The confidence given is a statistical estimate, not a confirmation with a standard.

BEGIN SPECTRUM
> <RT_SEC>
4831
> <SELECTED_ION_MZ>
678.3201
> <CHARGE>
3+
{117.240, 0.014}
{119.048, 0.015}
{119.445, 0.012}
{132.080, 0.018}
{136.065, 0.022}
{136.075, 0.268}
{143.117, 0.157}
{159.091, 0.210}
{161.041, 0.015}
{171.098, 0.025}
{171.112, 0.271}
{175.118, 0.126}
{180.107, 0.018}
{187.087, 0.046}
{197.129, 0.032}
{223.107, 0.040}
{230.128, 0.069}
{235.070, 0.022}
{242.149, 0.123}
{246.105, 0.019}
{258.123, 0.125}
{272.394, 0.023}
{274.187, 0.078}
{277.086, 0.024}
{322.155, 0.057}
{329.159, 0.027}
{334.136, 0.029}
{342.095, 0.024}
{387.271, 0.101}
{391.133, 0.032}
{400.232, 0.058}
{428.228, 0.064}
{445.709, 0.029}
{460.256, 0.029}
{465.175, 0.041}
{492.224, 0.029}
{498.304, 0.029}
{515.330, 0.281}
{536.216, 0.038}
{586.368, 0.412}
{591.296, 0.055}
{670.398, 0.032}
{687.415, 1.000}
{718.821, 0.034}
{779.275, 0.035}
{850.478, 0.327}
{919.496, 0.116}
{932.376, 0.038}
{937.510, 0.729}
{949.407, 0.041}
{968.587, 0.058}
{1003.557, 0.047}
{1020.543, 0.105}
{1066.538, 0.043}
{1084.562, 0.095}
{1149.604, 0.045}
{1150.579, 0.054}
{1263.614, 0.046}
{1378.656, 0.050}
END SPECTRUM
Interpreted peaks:
- y1, 175.118
- y2, 274.187
- y3, 387.271
- y4, 515.330
- y5, 586.368
- y6, 687.415
- y7, 850.478
- y8, 937.510
- b2, 171.112
- b3, 242.149
- b4, 428.228
- b5, 591.296
- b8, 949.407
- y4-NH3, 498.304
- y8-H2O, 919.496
- y8-H2O++, 460.256
- y9-CH4SO, 1020.543
- y9-H2O, 1066.538
- y12-CH4SO, 1378.656
- b8-NH3, 932.376
- a2, 143.117
- a4, 400.232
- internal-AW-CO, 230.128
- internal-AW, 258.123
- internal-EM(+15.99), 277.086
- internal-AAW, 329.159
- internal-WYD, 465.175
- internal-AAWY, 492.224
- internal-AWYD, 536.216
- Imm-Y, 136.075
- Imm-W, 159.091
Match: VAAWYDNEM(+15.99)SYTAQLVR
Confidence: high
Modifications: oxidation on M9
Molecular formula: C90H133N23O29S
Monoisotopic mass: 2031.9360 Da
Precursor error: +1.2 ppm
Intensity explained: 84%
Backbone bonds with an ion: 13 of 16

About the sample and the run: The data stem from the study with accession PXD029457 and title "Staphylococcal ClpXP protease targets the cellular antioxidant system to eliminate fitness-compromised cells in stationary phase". organism=Staphylococcus aureus. The study asks how Staphylococcus aureus maintains population fitness in stationary phase after growth with excess glucose, proposing that acetate-induced protein damage triggers ClpXP-dependent cell death by degrading antioxidant capacity. Proteomes of a clpP mutant and wild type were compared in stationary phase, with three biological replicates per group. The proteins underwent trypsin digestion. What were the spectra measured on? Orbitrap Fusion Lumos.